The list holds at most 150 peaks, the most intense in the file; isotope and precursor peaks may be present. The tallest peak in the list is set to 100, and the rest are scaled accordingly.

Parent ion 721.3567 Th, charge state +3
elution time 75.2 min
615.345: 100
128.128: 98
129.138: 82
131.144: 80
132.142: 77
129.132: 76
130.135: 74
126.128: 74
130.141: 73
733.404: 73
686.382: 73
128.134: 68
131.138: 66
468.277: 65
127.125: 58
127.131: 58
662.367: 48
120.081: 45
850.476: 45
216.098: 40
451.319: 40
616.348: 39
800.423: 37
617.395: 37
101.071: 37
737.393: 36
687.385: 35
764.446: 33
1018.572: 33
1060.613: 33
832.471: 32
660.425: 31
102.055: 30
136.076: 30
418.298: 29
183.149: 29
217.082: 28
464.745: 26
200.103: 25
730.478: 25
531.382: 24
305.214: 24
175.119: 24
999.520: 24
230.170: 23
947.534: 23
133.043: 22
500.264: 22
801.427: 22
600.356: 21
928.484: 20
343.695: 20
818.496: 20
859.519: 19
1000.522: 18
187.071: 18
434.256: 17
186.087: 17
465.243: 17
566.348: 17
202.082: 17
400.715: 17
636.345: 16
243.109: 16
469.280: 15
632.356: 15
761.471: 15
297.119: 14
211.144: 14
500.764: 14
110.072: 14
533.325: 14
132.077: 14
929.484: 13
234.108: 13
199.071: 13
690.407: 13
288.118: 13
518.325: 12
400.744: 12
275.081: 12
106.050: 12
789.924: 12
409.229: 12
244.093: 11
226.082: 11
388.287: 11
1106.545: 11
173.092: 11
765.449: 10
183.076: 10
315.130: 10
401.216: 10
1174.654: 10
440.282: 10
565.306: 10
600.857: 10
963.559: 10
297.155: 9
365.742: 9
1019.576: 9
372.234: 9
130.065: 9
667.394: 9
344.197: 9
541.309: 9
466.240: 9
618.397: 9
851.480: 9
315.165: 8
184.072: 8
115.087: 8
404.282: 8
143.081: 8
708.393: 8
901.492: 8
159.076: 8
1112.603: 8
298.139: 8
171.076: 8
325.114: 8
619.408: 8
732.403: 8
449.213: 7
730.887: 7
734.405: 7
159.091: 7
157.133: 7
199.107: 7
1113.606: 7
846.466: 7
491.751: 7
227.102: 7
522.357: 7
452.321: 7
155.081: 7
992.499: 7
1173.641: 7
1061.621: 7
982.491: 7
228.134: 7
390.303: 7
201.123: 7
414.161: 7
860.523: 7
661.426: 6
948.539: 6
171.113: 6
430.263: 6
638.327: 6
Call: (+304.21)-YFANQALNSIDGSTAAQS
Match probability: 0.90
Formula: C87[13C]7H145N23[15N]2O33; Calculated monoisotopic mass: 2161.0612 Da; Precursor error: -6.0 ppm; Bond coverage: 9 of 17; Protein: Serine/threonine-protein phosphatase 2A 65 kDa regulatory subunit A alpha isoform (PP2AA1, Q38845); Residues: 571-588; Organism: Arabidopsis thaliana; Neutral mass: 2161.048 Da; Residues the ladder does not order: N8-A16
Peak annotations: 101.071 = imm Q, 106.050 = y1+, 120.081 = imm F, 126.128 = reporter ion, 127.125 = reporter ion, 127.131 = reporter ion, 128.128 = reporter ion, 128.134 = reporter ion, 129.132 = reporter ion, 129.138 = reporter ion, 130.135 = reporter ion, 130.141 = reporter ion, 131.138 = reporter ion, 131.144 = reporter ion, 132.142 = reporter ion, 136.076 = imm Y, 216.098 = y2-H2O+, 217.082 = y2-NH3+, 234.108 = y2+, 288.118 = y3-NH3+, 297.155 = internal LNS-H2O, 305.214 = whole tag, 315.165 = internal LNS, 440.282 = a1+, 468.277 = b1+, 469.280 = b1+ 13C, 615.345 = b2+, 616.348 = b2+ 13C, 686.382 = b3+, 687.385 = b3+ 13C, 800.423 = b4+, 801.427 = b4+ 13C, 928.484 = b5+, 929.484 = b5+ 13C, 982.491 = b6-NH3+, 999.520 = b6+, 1000.522 = b6+ 13C, 1112.603 = b7+, 1113.606 = b7+ 13C
Further peaks fit a co-eluting peptide: (+304.21)-VNVIEAQDLIPTDK(+304.21)/3 at m/z 721.75, with 451.319 = y1+, 518.325 = b2+, 566.348 = y2+, 617.395 = b3+, 667.394 = y3+, 730.478 = b4+, 764.446 = y4+, 859.519 = b5+, 1173.641 = b8+

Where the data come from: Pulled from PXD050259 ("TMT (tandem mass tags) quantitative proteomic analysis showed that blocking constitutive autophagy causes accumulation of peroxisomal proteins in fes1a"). The sample originates from Arabidopsis thaliana. Proteins were subjected to digestion with trypsin. Fragmentation by HCD; spectra measured on Q Exactive HF.